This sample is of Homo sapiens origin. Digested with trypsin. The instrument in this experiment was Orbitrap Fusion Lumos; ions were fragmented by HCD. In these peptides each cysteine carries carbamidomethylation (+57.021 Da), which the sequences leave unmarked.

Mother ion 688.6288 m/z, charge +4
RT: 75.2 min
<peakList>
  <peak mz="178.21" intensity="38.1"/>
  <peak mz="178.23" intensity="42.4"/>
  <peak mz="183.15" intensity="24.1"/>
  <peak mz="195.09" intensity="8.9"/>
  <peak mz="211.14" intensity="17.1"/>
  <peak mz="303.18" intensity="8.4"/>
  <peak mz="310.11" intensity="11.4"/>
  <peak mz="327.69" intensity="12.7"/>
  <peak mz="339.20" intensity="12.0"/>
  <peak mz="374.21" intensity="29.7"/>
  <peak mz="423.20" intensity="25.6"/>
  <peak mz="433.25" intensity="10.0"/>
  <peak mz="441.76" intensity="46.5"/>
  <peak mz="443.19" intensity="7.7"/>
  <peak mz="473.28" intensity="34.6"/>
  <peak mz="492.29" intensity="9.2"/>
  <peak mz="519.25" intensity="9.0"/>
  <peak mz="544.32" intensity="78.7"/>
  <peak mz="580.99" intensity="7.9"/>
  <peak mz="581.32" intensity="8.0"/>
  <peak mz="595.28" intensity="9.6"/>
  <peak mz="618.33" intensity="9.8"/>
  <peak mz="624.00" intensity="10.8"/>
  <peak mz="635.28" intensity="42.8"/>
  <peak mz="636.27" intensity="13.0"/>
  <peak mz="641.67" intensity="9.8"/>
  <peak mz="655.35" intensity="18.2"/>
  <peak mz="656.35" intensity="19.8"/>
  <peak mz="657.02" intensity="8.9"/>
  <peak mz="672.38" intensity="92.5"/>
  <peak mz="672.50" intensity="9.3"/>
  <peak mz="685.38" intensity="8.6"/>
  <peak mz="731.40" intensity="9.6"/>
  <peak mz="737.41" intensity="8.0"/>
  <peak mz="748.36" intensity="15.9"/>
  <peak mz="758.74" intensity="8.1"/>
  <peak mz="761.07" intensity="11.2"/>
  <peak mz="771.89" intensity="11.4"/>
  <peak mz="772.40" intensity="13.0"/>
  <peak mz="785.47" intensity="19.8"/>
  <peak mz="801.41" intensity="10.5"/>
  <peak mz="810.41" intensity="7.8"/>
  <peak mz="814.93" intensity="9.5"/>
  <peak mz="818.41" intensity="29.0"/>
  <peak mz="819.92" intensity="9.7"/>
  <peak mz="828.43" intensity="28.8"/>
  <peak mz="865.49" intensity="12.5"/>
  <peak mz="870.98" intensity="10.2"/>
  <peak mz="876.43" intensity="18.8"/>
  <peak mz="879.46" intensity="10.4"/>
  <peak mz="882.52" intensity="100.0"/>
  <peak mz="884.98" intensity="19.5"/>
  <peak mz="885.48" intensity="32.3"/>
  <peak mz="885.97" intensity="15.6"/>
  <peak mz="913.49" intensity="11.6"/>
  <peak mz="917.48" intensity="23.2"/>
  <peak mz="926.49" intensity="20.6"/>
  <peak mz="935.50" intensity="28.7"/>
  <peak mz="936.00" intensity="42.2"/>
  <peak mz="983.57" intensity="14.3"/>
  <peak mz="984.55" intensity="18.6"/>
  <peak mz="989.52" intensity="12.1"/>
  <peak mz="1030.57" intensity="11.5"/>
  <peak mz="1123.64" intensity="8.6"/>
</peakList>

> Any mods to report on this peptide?
Yes, modified as follows: a diglycine remnant of ubiquitin on K10.

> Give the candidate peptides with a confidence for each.
HGDLPDIQIK[+114.0429]HSSLITPLQAVAQR (0.99)

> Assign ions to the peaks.
882.52 y8 | 672.38 y6 | 544.32 y5 | 441.76 y8 2+ | 635.28 b6 | 936.00 b16 2+ isotope | 473.28 y4 | 885.48 b15 2+ isotope | 374.21 y3 | 828.43 b14 2+ | 935.50 b16 2+ | 423.20 b4 | 183.15 internal-LP-CO | 926.49 b16-H2O 2+ | 656.35 b17 3+ | 785.47 y7 | 884.98 b15 2+ | 876.43 b8 | 655.35 y6-NH3 | 211.14 internal-LP | 748.36 b7 | 983.57 y9 | 772.40 b13 2+ isotope | 865.49 y8-NH3 | 989.52 b9 | 339.20 internal-PLQ | 771.89 b13 2+ | 310.11 b3 | 624.00 b16 3+ | 433.25 y8-NH3 2+ | 819.92 b14-NH3 2+ | 492.29 y9 2+ | 195.09 b2 | 303.18 y2

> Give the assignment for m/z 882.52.
Ion: y8. m/z: 882.52. Corresponds to the last 8 residues (PLQAVAQR), charge 1+.

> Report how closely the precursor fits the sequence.
+1.2 ppm, based on a calculated m/z of 688.6280.

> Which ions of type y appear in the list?
y2, y3, y4, y5, y6, y7, y8 and y9.

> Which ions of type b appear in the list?
b2, b3, b4, b6, b7, b8, b9, b13, b14, b15, b16 and b17.